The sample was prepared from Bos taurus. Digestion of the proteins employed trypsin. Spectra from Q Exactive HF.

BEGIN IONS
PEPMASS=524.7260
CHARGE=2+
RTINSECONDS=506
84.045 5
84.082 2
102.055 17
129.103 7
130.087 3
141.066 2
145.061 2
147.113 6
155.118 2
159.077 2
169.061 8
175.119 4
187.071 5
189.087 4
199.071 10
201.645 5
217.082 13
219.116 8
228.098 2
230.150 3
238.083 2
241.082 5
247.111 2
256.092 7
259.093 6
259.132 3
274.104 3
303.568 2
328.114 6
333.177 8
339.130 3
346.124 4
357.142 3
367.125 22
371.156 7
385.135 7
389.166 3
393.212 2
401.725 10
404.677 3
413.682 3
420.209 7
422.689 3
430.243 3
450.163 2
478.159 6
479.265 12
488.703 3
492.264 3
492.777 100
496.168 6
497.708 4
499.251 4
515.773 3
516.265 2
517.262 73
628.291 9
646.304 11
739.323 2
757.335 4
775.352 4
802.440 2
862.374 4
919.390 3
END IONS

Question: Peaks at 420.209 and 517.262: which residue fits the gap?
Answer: gap=97.053; residue=proline (P); residue mass=97.053

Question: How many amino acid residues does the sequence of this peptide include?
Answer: Residue count: 10.

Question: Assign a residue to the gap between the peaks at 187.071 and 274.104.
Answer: The match is serine (S): gap 87.033, residue mass 87.032.

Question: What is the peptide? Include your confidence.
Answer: {"EGSEEPSGEK": "99%"}

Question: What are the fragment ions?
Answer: 147.113 y1, 333.177 y3, 420.209 y4, 517.262 y5, 259.132 y5^2+, 646.304 y6, 775.352 y7, 862.374 y8, 187.071 b2, 274.104 b3, 129.103 y1-H2O, 130.087 y1-NH3, 499.251 y5-H2O, 628.291 y6-H2O, 757.335 y7-H2O, 422.689 y8-H2O^2+, 169.061 b2-H2O, 256.092 b3-H2O, 385.135 b4-H2O, 102.055 a1, 159.077 a2, 328.114 internal SEE-H2O, 346.124 internal SEE, 371.156 internal EPSG, 84.045 immonium E-H2O, 84.082 immonium K-NH3

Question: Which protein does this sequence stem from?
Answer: Mitochondrial inner membrane m-AAA protease component AFG3L2 (AFG3L2, Q2KJI7), residues 785 to 794.

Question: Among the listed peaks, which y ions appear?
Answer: y1, y3, y4, y5, y6, y7 and y8.

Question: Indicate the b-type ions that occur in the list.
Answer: b2 and b3.

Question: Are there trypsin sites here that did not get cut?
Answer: Missed sites: 0.